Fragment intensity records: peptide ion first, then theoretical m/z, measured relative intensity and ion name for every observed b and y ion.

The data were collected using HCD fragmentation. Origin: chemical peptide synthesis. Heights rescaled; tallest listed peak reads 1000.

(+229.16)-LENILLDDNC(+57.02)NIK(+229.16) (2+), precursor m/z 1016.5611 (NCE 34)
343.254 (480) "b1"
376.276 (1000) "y1"
472.297 (530) "b2"
489.360 (240) "y2"
586.340 (630) "b3"
603.403 (180) "y3"
699.424 (610) "b4"
763.433 (120) "y4"
812.508 (540) "b5"
877.476 (430) "y5"
925.592 (270) "b6"
992.503 (350) "y6"
1040.619 (310) "b7"
1107.530 (240) "y7"
1155.646 (220) "b8"
1220.614 (190) "y8"
1269.689 (40) "b9"
1333.698 (190) "y9"
1429.719 (20) "b10"
1446.782 (40) "y10"
1543.762 (40) "b11"
1560.825 (30) "y11"
1656.846 (20) "b12"
1689.868 (20) "y12"

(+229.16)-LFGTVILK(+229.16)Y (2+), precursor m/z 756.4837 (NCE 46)
343.254 (980) "b1"
490.323 (340) "b2"
539.339 (350) "y2"
547.344 (410) "b3"
648.392 (1000) "b4"
652.423 (270) "y3"
747.460 (610) "b5"
765.507 (180) "y4"
860.544 (250) "b6"
864.576 (30) "y5"
965.623 (20) "y6"
973.628 (40) "b7"
1022.645 (30) "y7"
1169.713 (30) "y8"

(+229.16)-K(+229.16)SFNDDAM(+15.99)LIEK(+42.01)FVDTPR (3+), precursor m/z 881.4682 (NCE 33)
175.119 (110) "y1"
272.172 (200) "y2"
294.218 (40) "b1++"
337.734 (30) "b2++"
373.219 (690) "y3"
411.268 (30) "b3++"
452.748 (20) "y7++"
468.289 (90) "b4++"
488.246 (160) "y4"
517.269 (20) "y8++"
525.803 (580) "b5++"
573.811 (30) "y9++"
583.316 (1000) "b6++"
587.315 (160) "y5"
587.428 (40) "b1"
618.835 (450) "b7++"
674.460 (20) "b2"
692.353 (640) "b8++"
734.383 (290) "y6"
748.895 (420) "b9++"
805.437 (150) "b10++"
869.958 (100) "b11++"
904.489 (260) "y7"
955.011 (70) "b12++"
1033.531 (420) "y8"
1050.598 (40) "b5"
1146.615 (250) "y9"
1165.625 (50) "b6"
1236.662 (50) "b7"
1259.699 (100) "y10"
1477.772 (30) "y12"

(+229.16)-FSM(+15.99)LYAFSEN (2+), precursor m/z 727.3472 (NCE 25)
133.061 (460) "y1"
262.103 (210) "y2"
349.135 (430) "y3"
377.239 (20) "b1"
496.204 (210) "y4"
567.241 (60) "y5"
611.306 (130) "b3"
724.390 (390) "b4"
887.453 (580) "b5"
958.491 (1000) "b6"
1105.559 (590) "b7"
1192.591 (190) "b8"
1321.634 (60) "b9"

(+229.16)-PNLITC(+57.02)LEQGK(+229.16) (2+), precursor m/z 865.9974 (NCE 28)
376.276 (270) "y1"
433.297 (490) "y2"
441.266 (300) "b2"
554.350 (740) "b3"
561.356 (560) "y3"
667.434 (1000) "b4"
690.398 (280) "y4"
768.482 (320) "b5"
803.482 (190) "y5"
928.512 (150) "b6"
963.513 (260) "y6"
1041.596 (140) "b7"
1064.561 (670) "y7"
1170.639 (260) "b8"
1177.645 (270) "y8"
1290.729 (80) "y9"
1298.698 (90) "b9"
1355.719 (60) "b10"

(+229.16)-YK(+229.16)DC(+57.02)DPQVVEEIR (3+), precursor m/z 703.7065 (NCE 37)
175.119 (160) "y1"
288.203 (270) "y2"
375.749 (20) "b2++"
393.234 (30) "b1"
417.246 (60) "y3"
433.263 (290) "b3++"
513.278 (40) "b4++"
546.288 (30) "y4"
570.792 (1000) "b5++"
619.318 (30) "b6++"
645.357 (60) "y5"
683.347 (280) "b7++"
732.881 (130) "b8++"
744.425 (60) "y6"
782.416 (60) "b9++"
846.937 (50) "b10++"
858.943 (20) "y12++"
865.518 (10) "b3"
872.484 (20) "y7"
911.458 (70) "b11++"
969.536 (620) "y8"
1140.576 (50) "b5"
1244.594 (40) "y10"
1359.621 (10) "y11"

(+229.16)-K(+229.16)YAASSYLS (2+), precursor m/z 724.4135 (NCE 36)
106.050 (20) "y1"
219.134 (90) "y2"
446.786 (200) "b4++"
490.302 (360) "b5++"
533.818 (1000) "b6++"
615.350 (530) "b7++"
671.892 (170) "b8++"
750.491 (30) "b2"
821.529 (70) "b3"
892.566 (60) "b4"
979.598 (50) "b5"
1066.630 (100) "b6"
1229.693 (30) "b7"

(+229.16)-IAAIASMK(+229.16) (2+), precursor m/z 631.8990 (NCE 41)
343.254 (670) "b1"
376.276 (840) "y1"
414.291 (770) "b2"
485.328 (1000) "b3"
507.316 (250) "y2"
594.348 (420) "y3"
598.413 (480) "b4"
665.385 (490) "y4"
669.450 (270) "b5"
756.482 (180) "b6"
778.469 (220) "y5"
849.507 (270) "y6"
887.522 (70) "b7"
920.544 (350) "y7"

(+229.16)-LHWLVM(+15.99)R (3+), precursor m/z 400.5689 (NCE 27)
175.119 (120) "y1"
240.660 (130) "b2++"
322.154 (40) "y2"
333.700 (270) "b3++"
343.254 (510) "b1"
360.697 (10) "y5++"
390.242 (100) "b4++"
421.223 (230) "y3"
429.226 (10) "y6++"
480.313 (1000) "b2"
534.307 (250) "y4"
666.393 (70) "b3"
720.386 (50) "y5"
779.477 (10) "b4"

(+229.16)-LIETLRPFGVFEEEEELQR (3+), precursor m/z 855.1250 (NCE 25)
175.119 (420) "y1"
343.254 (330) "b1"
416.262 (460) "y3"
456.338 (150) "b2"
478.311 (1000) "b6++"
545.304 (380) "y4"
585.381 (360) "b3"
674.347 (270) "y5"
678.416 (180) "b10++"
751.950 (150) "b11++"
803.389 (170) "y6"
816.472 (410) "b12++"
880.993 (490) "b13++"
932.432 (290) "y7"
945.514 (570) "b14++"
955.614 (130) "b6"
989.997 (540) "y16++"
1010.035 (700) "b15++"
1054.518 (190) "y17++"
1061.475 (90) "y8"
1074.557 (970) "b16++"
1111.060 (700) "y18++"
1131.099 (320) "b17++"
1195.128 (510) "b18++"
1608.754 (360) "y13"

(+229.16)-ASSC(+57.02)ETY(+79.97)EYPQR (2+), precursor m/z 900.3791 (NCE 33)
175.119 (750) "y1"
301.207 (700) "b1"
388.239 (350) "b2"
400.230 (810) "y3"
475.271 (260) "b3"
563.294 (1000) "y4"
635.302 (160) "b4"
692.336 (100) "y5"
764.345 (410) "b5"
865.392 (180) "b6"
935.366 (90) "y6"
1036.414 (290) "y7"
1108.422 (180) "b7"
1237.465 (700) "b8"
1325.487 (100) "y9"
1400.528 (600) "b9"
1412.519 (170) "y10"
1499.551 (290) "y11"
1625.639 (210) "b11"

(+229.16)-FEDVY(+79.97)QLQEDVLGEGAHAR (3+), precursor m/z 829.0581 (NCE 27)
175.119 (80) "y1"
246.156 (100) "y2"
349.172 (70) "y7++"
383.215 (100) "y3"
405.714 (130) "y8++"
454.252 (40) "y4"
455.249 (120) "y9++"
506.281 (70) "b2"
511.274 (300) "y5"
512.762 (50) "y10++"
577.283 (100) "y11++"
621.308 (80) "b3"
640.316 (160) "y6"
641.313 (160) "y12++"
697.338 (1000) "y7"
697.855 (80) "y13++"
720.377 (500) "b4"
810.422 (700) "y8"
909.490 (160) "y9"
963.406 (290) "b5"
1024.517 (300) "y10"
1091.465 (600) "b6"
1120.509 (50) "b17++"
1153.560 (310) "y11"
1204.549 (470) "b7"
1281.618 (150) "y12"
1332.607 (100) "b8"
1394.702 (30) "y13"
1675.745 (30) "b11"

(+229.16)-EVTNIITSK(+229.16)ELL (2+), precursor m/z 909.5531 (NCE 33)
359.213 (520) "b1"
458.281 (420) "b2"
559.329 (190) "b3"
673.372 (320) "b4"
722.942 (300) "b9++"
731.486 (100) "y4"
786.456 (450) "b5"
787.464 (1000) "b10++"
818.518 (190) "y5"
844.006 (900) "b11++"
899.540 (310) "b6"
919.566 (410) "y6"
1000.588 (110) "b7"
1032.650 (330) "y7"
1087.620 (30) "b8"
1145.734 (100) "y8"
1259.777 (110) "y9"
1360.825 (170) "y10"
1459.893 (110) "y11"

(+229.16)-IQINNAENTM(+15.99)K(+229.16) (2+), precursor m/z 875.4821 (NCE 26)
343.254 (1000) "b1"
376.276 (400) "y1"
471.313 (820) "b2"
523.311 (160) "y2"
584.397 (580) "b3"
624.359 (140) "y3"
698.440 (290) "b4"
704.359 (80) "y10++"
738.402 (310) "y4"
812.483 (300) "b5"
883.520 (240) "b6"
938.481 (200) "y6"
1012.562 (440) "b7"
1052.524 (160) "y7"
1126.605 (170) "b8"
1166.567 (440) "y8"
1227.653 (170) "b9"
1279.651 (280) "y9"
1374.688 (90) "b10"
1407.710 (480) "y10"